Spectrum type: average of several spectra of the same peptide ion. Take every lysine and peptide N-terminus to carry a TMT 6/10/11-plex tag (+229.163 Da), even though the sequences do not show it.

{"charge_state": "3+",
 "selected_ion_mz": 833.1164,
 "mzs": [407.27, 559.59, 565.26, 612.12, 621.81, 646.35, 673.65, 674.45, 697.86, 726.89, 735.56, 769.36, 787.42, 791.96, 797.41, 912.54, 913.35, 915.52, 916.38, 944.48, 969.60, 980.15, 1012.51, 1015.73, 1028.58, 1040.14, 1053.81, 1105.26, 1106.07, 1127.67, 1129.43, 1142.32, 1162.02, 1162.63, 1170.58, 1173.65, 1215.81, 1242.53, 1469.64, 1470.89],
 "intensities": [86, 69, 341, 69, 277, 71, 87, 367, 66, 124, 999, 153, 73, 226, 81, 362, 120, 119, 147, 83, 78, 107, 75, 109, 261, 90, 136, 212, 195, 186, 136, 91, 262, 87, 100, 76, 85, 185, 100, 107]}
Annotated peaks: 565.26 [b9^2+] | 621.81 [b10^2+] | 674.45 [y6] | 735.56 [b12^2+] | 787.42 [y7] | 791.96 [b13^2+] | 797.41 [b5-H2O] | 912.54 [b15^2+] | 915.52 [y8] | 944.48 [b6] | 1015.73 [b7] | 1028.58 [y9] | 1127.67 [y10] | 1129.43 [b9] | 1162.02 [b20^2+] | 1242.53 [b10] | 1469.64 [b12]
Potential peptides:
#1 EVEDLEAGGIQVIQIDEAALR: 99%
Modifications: only the fixed ones | Molecular formula: C105[13C]4H182N27[15N]O38 | Theoretical neutral mass: 2496.3274 Da | Backbone bonds with an ion: 10 of 20 | Order not shown by the fragments: E1-E6, D16-L20

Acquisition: Organism(s): Zea mays. Peptides were fragmented with CID. The fragment scans are low resolution (about ±0.5 m/z).